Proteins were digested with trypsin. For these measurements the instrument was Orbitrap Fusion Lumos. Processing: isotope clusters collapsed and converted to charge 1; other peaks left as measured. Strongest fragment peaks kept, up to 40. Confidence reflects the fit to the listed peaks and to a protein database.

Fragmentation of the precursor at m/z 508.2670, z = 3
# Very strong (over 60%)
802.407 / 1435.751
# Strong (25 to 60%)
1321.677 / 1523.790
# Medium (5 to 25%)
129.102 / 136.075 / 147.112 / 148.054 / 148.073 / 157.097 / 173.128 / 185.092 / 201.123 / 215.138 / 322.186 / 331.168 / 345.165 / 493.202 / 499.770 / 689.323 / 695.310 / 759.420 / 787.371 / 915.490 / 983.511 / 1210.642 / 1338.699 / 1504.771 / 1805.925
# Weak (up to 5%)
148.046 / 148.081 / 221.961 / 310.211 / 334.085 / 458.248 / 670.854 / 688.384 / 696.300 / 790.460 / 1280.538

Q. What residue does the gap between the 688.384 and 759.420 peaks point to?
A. The gap is 71.036, which matches alanine (A), residue mass 71.037.

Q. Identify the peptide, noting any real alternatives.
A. SPQNLSHAVEEALK [99%]

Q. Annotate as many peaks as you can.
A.
mz,ion
129.10,y(1)-H2O
147.11,y(1)
157.10,a(2)
173.13,int. LS-CO
185.09,b(2)
201.12,int. LS
688.38,y(6)
759.42,y(7)
983.51,y(9)
1210.64,y(11)
1321.68,y(12)-NH3
1338.70,y(12)
1435.75,y(13)